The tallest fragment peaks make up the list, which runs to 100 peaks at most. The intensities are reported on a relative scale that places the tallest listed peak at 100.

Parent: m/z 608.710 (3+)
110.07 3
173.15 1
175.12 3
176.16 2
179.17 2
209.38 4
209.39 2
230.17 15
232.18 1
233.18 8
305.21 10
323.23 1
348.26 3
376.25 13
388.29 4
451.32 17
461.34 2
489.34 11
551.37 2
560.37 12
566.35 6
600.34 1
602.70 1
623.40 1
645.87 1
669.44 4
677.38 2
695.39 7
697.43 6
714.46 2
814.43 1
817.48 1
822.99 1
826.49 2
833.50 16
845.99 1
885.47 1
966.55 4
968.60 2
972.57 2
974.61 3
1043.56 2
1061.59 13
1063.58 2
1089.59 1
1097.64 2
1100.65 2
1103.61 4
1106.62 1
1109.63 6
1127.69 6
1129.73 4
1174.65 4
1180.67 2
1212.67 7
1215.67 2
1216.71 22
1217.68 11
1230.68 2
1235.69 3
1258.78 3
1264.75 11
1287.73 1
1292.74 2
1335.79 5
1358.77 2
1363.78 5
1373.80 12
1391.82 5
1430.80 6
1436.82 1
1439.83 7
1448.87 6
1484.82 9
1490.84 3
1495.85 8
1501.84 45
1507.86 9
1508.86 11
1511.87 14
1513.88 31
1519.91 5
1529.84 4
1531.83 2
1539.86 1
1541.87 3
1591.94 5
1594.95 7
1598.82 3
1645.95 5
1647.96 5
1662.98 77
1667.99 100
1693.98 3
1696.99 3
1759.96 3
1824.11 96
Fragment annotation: y1 +K(+304.21) (451.32); y2 +D (566.35); y3 +E (695.39); y4 +K(+304.21) (1127.69); y5 +H (1264.75); y6 +A (1335.79); y7 +L (1448.87); b1 +(+304.21)-A (376.25); b2 +L (489.34); b3 +A (560.37); b4 +H (697.43); b5 +K(+304.21) (1129.73); b6 +E (1258.78); b7 +D (1373.80); y3-H2O (677.38); a1 (348.26); a2 (461.34); a4 (669.44); precursor-H2O 3+ (602.70); precursor (1824.11); immonium H (110.07); whole tag (305.21)
Possible identities:
- (+304.21)-ALAHK(+304.21)EDK(+304.21) [99%]
Theoretical neutral mass: 1823.1087 Da
Bonds covered: 7 of 7
Precursor neutral mass: 1823.108 Da
Termini: one end was not made by the enzyme

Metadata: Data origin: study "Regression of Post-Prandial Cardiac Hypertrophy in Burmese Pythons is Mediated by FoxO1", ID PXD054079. The origin of the sample is Python bivittatus. Proteolysis was carried out with trypsin. Spectra from Q Exactive HF-X. The peak lists were processed by MaxQuant, which moves fragments of known charge to their 1+ m/z.